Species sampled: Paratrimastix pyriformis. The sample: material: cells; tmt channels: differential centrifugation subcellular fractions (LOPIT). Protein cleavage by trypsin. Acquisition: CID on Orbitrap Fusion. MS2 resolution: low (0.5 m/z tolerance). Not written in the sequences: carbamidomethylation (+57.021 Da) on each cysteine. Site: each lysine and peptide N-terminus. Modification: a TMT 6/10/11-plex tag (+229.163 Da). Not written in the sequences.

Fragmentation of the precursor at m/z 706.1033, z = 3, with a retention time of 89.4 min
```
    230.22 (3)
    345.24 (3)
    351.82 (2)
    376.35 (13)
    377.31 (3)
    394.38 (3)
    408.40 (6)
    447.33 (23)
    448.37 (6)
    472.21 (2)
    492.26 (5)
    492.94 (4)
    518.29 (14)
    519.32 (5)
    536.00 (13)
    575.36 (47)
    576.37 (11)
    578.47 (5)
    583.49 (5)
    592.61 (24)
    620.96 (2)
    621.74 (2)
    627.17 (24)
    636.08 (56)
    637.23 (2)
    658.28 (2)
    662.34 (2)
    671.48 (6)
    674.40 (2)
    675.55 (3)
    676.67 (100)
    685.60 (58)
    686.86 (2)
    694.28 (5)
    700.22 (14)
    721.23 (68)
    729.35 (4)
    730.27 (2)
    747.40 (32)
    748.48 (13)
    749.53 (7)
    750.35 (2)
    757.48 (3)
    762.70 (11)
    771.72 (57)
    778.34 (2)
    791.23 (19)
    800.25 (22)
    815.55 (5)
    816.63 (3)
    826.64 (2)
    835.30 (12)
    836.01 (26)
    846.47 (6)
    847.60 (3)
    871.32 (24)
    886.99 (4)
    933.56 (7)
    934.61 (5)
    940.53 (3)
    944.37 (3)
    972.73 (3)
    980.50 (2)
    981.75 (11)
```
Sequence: DKIPASLSVATGAAK
Reliability: 99%
PTMs: only the fixed ones | Molecular formula: C86[13C]12H169N20[15N]3O27 | Calculated monoisotopic mass: 2115.2872 Da | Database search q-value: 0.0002 | Species: Paratrimastix pyriformis | Order taken from the database: K2-I3, P4-S6
Peak identities: b1 345.24, y1 376.35, y1 isotope 377.31, y2 447.33, y2 isotope 448.37, y3 518.29, y3 isotope 519.32, b6++ 536.00, y4 575.36, y4 isotope 576.37, b7++ 592.61, b8-H2O++ 627.17, b8++ 636.08, a2 674.40, y5 or b9-H2O++ 676.67, b9++ 685.60, p-H2O+++ 700.22, b10++ 721.23, y6 747.40, y6 isotope 748.48, b11-H2O++ 762.70, b11++ 771.72, b12-H2O++ 791.23, b12++ 800.25, b3 815.55, b3 isotope 816.63, b13++ 835.30, y7 846.47, y7 isotope 847.60, b14++ 871.32, y8 933.56, y8 isotope 934.61